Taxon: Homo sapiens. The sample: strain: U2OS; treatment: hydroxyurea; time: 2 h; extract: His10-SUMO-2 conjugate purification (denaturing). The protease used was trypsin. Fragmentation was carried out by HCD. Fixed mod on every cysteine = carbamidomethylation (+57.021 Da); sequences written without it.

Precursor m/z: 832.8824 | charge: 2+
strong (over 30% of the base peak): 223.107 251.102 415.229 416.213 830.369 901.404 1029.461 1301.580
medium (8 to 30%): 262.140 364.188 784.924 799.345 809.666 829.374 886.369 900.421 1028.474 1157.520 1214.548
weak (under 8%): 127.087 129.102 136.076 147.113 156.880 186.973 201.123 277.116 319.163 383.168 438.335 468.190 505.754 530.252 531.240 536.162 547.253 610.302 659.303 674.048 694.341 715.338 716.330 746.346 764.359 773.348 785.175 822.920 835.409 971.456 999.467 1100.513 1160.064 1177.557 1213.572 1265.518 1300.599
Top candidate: SYLSGGAGAAGGGGADPGN(+0.98)K
Reliability: 0.99
Chemical formula: C68H105N21O28; Theoretical neutral mass: 1663.7438 Da; Error: +3.9 ppm; Share of listed intensity explained: 58%; From protein: Transcriptional repressor protein YY1 (YY1, P25490); Neutral mass: 1663.750 Da
Peak assignments: 147.113 is y1 +K, 262.140 is y2 +N(+0.98), 319.163 is y3 +G, 416.213 is y4 +P, 531.240 is y5 +D, 659.303 is y7 +GA, 716.330 is y8 +G, 773.348 is y9 +G, 830.369 is y10 +G, 901.404 is y11 +A, 1029.461 is y13 +GA, 1100.513 is y14 +A, 1157.520 is y15 +G, 1214.548 is y16 +G, 1301.580 is y17 +S, 251.102 is b2 +SY, 364.188 is b3 +L, 764.359 is b9, 835.409 is b10 +A, 129.102 is y1-H2O, 547.253 is b6-H2O, 746.346 is b9-H2O, 223.107 is a2, 201.123 is internal LS, 136.076 is imm Y